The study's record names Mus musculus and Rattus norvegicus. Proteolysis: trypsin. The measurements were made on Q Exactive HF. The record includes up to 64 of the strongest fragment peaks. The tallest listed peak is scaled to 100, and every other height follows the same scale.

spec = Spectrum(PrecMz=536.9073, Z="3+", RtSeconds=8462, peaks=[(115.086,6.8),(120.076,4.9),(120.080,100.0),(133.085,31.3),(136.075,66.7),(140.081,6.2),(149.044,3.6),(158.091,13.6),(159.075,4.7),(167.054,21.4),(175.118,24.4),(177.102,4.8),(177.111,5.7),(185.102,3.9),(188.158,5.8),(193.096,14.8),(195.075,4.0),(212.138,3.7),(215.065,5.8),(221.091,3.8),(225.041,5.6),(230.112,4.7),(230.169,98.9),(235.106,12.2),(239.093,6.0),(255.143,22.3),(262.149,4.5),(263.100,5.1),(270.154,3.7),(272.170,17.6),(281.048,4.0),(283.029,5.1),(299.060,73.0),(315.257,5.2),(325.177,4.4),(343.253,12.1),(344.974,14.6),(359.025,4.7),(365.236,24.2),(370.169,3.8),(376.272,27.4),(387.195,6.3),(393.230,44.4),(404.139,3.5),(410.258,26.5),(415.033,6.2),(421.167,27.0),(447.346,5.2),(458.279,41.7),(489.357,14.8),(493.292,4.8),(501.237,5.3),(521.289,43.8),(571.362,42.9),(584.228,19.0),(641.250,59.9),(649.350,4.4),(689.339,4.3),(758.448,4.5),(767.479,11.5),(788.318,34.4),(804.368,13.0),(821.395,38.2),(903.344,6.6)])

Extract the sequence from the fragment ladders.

For precursor m/z 536.9073 and charge 3+: neutral mass 1607.700 Da.

y ions read from the C-terminal end; the starting point is water plus a proton (19.018):
y1 175.118: +156.100 = R
y2 272.170: +97.052 = P
y3 421.167: +148.997 = C(+45.99)
y4 584.228: +163.061 = Y
y5 641.250: +57.022 = G
y6 788.318: +147.068 = F
y7 903.344: +115.026 = D
How far from the last y ion to MH+? 705.36 = an unresolved gap

Reading from the N-terminal end, the b series starts at a proton (1.007):
b1 393.230: +392.223 = Y with the terminal +229.16
b2 521.289: +128.059 = Q
b3 649.350: +128.061 = Q
b5 821.395: +172.045 = a gap that fits D + G (order open)

The complement of y 903.344 lies 57.02 from b 649.350: G

The peptide assignment is [TMT6plex]-YQQGDFGYC[Methylthio]PR, for which the calculated mass is 1607.706 Da.

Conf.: high, 99%
Labelled peaks:
ion	m/z
y1	175.118
y2	272.170
y3	421.167
y4	584.228
y5	641.250
y6	788.318
y7	903.344
b1	393.230
b2	521.289
b3	649.350
b5	821.395
y1-NH3	158.091
y2-NH3	255.143
y3-NH3	404.139
b4-NH3	689.339
b5-NH3	804.368
a1	365.236
a2	493.292
int GY-CO	193.096
int GY	221.091
int DF-CO	235.106
int DF	263.100
immonium F	120.080
immonium Y	136.075
tag ion	230.169